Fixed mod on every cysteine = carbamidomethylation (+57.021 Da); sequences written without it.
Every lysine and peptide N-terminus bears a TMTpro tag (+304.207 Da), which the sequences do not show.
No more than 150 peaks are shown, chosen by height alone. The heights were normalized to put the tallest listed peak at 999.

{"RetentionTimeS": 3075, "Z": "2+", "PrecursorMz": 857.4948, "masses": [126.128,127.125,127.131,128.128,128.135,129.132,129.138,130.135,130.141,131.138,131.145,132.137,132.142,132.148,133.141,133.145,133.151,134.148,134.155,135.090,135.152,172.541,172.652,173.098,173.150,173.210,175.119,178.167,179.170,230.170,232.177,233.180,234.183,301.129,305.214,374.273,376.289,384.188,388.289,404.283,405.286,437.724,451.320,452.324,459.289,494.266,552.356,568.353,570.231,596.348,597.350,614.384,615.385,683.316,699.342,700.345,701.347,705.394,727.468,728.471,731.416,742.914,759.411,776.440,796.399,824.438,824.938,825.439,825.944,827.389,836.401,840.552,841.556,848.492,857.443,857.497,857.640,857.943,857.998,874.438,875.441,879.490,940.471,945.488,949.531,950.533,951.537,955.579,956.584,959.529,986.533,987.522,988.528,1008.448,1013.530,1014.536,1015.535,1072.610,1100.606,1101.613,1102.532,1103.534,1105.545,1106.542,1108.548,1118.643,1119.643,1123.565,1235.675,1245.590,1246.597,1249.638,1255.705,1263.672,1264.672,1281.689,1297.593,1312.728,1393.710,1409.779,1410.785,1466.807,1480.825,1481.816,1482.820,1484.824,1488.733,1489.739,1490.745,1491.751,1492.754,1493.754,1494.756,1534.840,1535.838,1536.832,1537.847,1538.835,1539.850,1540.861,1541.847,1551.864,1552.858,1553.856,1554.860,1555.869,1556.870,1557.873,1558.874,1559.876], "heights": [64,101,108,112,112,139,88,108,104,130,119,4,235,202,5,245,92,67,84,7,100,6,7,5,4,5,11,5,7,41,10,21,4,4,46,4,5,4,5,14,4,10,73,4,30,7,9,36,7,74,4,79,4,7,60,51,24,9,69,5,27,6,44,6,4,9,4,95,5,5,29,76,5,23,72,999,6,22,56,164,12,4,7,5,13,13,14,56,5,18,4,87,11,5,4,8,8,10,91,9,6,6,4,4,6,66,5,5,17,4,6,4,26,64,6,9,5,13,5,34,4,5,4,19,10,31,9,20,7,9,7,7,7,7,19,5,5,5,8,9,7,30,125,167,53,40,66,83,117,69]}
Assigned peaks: {"451.320": "y1 +K", "614.384": "y2 +Y", "727.468": "y3 +L", "840.552": "y4 +I", "955.579": "y5 +D", "1118.643": "y6 +Y", "1255.705": "y7 +H", "1312.728": "y8 +G", "459.289": "b2 +PG", "596.348": "b3 +H", "759.411": "b4 +Y", "874.438": "b5 +D", "437.724": "b5^2+", "987.522": "b6 +I", "494.266": "b6^2+", "1100.606": "b7 +L", "1263.672": "b8 +Y", "374.273": "a1", "568.353": "a3", "731.416": "a4", "959.529": "a6", "1072.610": "a7", "1235.675": "a8", "848.492": "p-H2O^2+", "857.497": "p^2+", "301.129": "internal-HY", "305.214": "cleaved tag", "126.128": "reporter", "127.125": "reporter", "127.131": "reporter", "128.128": "reporter", "128.135": "reporter", "129.132": "reporter", "129.138": "reporter", "130.135": "reporter", "130.141": "reporter", "131.138": "reporter", "131.145": "reporter", "132.137": "reporter", "132.142": "reporter", "132.148": "reporter", "133.141": "reporter", "133.145": "reporter", "133.151": "reporter", "134.148": "reporter", "134.155": "reporter", "135.152": "reporter", "452.324": "y1 13C", "597.350": "b3 13C", "615.385": "y2 13C", "728.471": "y3 13C", "841.556": "y4 13C", "857.998": "p^2+ 13C", "875.441": "b5 13C", "956.584": "y5 13C", "988.528": "b6 13C", "1101.613": "b7 13C", "1119.643": "y6 13C", "1264.672": "b8 13C"}
Top candidate: PGHYDILYK, 99%
Modified residues: only the fixed ones; Calculated mass: 1712.9747 Da; Precursor error: +0.2 ppm; Explained intensity: 72%; From protein: Ubiquitin thioesterase OTUB1 (Otub1, Q7TQI3); Location: 263-271; Measured neutral mass: 1712.975 Da

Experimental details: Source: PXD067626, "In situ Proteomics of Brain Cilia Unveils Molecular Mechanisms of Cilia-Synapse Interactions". organism=Mus musculus. Conditions of this sample: extract: streptavidin-enriched biotinylated proteins; fraction: fraction 7. Proteins were subjected to digestion with trypsin. Fragmentation method: HCD.